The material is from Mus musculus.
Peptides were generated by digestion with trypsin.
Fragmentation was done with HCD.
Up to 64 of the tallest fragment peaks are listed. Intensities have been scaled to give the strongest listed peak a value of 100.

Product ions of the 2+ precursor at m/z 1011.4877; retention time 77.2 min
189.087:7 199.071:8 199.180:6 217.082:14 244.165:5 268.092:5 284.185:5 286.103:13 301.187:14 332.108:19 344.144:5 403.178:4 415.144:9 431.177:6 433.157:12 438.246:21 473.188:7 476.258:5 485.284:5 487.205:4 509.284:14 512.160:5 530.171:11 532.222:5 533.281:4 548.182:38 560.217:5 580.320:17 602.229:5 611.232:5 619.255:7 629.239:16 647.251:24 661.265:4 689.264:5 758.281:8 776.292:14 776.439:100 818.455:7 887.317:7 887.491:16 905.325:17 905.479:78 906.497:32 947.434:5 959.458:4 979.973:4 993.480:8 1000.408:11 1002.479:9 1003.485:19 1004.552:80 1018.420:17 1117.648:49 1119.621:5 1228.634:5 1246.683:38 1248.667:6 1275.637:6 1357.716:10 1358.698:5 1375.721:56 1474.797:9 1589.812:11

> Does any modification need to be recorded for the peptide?
The answer is no.

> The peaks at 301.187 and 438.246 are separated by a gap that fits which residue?
The gap equals 137.059 and corresponds to histidine (H), which has a residue mass of 137.059.

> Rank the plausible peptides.
  DTSEDVEELVEPVAAHGPK [firm, 99%]

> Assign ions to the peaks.
a(2) = 189.087 | b(2)-18 = 199.071 | b(2) = 217.082 | y(2) = 244.165 | b(3)-18 = 286.103 | y(3) = 301.187 | SED internal = 332.108 | EDV internal = 344.144 | b(4)-18 = 415.144 | SEDV internal = 431.177 | b(4) = 433.157 | y(4) = 438.246 | EDVE internal = 473.188 | PVAAH internal = 476.258 | y(5) = 509.284 | b(5)-18 = 530.171 | PVAAHG internal = 533.281 | b(5) = 548.182 | y(6) = 580.320 | a(6) = 619.255 | b(6)-18 = 629.239 | b(6) = 647.251 | b(7)-18 = 758.281 | b(7) = 776.292 | y(8) = 776.439 | b(8)-18 = 887.317 | y(9) = 905.479 | b(9)-18 = 1000.408 | precursor-18^2 = 1002.479 | y(10) = 1004.552 | b(9) = 1018.420 | y(12) = 1246.683 | y(13)-18 = 1357.716 | y(13)-17 = 1358.698 | y(13) = 1375.721 | y(14) = 1474.797 | y(15) = 1589.812

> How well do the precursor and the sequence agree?
The m/z calculates to 1011.4867, so the error is +0.9 ppm.

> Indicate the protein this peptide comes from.
26S proteasome non-ATPase regulatory subunit 1 (Psmd1, Q3TXS7), residues 916 to 934; the same sequence is also encoded elsewhere (other genes: 1).